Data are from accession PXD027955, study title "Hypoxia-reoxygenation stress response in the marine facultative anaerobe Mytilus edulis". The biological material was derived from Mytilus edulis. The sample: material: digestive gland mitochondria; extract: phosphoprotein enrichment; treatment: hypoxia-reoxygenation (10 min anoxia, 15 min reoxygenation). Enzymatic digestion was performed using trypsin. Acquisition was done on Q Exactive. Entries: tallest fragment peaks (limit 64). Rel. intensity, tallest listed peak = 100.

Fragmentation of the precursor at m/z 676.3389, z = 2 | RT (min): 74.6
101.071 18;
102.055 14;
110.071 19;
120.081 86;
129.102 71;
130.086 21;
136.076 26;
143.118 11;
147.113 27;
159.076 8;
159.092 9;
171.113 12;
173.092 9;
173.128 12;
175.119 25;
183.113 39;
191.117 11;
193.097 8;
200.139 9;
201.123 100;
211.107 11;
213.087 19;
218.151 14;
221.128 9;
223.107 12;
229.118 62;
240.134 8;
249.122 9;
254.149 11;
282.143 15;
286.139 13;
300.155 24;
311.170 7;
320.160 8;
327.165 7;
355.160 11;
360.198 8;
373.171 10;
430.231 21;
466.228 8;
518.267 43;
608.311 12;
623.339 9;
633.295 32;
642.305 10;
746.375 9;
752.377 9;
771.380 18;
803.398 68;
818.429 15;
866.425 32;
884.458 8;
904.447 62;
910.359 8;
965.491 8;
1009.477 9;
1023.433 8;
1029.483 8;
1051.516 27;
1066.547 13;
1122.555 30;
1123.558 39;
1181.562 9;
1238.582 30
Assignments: 147.11 [y(1)], 623.34 [y(5)], 752.38 [y(6)], 866.43 [y(7)], 1066.55 [y(9)], 1181.56 [y(10)], 1238.58 [y(11)], 171.11 [b(2)], 286.14 [b(3)], 373.17 [b(4)], 129.10 [y(1)-H2O], 130.09 [y(1)-NH3], 355.16 [b(4)-H2O], 143.12 [a(2)], 102.06 [immonium E], 120.08 [immonium F]
Assignment: IGDSINETEFVK (prob. 99%)
Formula: C59H94N14O22
Precursor mass error: -2.6 ppm
Explained intensity: 28%
Bond coverage: 8 of 11
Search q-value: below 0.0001
Source protein: WFS1 (MEDL_56343, A0A8S3UPR6)
Taxon: Mytilus edulis
Measured neutral mass: 1350.663 Da
Likely co-fragmented peptide: EVAFTGLDSAGQR [z=2] - 175.12 [y(1)], 229.12 [b(2)], 300.16 [b(3)], 360.20 [y(3)], 518.27 [y(5)], 633.30 [y(6)], 746.38 [y(7)], 803.40 [y(8)], 904.45 [y(9)], 1051.52 [y(10)], 1122.56 [y(11)]